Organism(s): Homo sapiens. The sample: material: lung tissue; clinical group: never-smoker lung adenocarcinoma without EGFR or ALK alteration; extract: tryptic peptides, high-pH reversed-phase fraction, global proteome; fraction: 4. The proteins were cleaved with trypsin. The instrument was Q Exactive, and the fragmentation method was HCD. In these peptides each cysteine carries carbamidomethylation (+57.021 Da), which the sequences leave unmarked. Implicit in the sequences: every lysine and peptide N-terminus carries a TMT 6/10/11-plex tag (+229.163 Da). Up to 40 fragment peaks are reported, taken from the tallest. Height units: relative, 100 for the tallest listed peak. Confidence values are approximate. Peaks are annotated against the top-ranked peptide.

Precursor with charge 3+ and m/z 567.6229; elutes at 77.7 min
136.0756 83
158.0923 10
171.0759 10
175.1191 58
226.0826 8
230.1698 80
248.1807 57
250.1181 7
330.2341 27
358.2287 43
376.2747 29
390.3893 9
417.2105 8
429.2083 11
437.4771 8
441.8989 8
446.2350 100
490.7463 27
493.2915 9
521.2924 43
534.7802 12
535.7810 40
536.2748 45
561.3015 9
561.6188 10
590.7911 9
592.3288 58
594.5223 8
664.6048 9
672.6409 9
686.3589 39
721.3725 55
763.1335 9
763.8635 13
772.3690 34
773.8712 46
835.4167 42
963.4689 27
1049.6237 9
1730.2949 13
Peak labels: immonium Y = 136.08; y1-NH3 = 158.09; y1 = 175.12; intact tag = 230.17; a1 = 330.23; b1 = 358.23; y4-NH3 = 429.21; y4 = 446.24; y8²⁺ = 490.75; b2 = 521.29; precursor-H2O³⁺ = 561.62; y10²⁺ = 590.79; b3 = 592.33; y6-NH3 = 686.36; b4 = 721.37; b5 = 835.42; y8-NH3 = 963.47
Interpretation: QYAENYTRPSSR
Match confidence: 0.99
Modified residues: only the fixed ones
Molecular formula: C70[13C]4H114N21[15N]O24
Explained intensity: 64%
Cleavages seen: 7 of 11
Source protein: Leucine-rich repeat flightless-interacting protein 2 (LRRFIP2, Q9Y608)
Precursor neutral mass: 1699.847 Da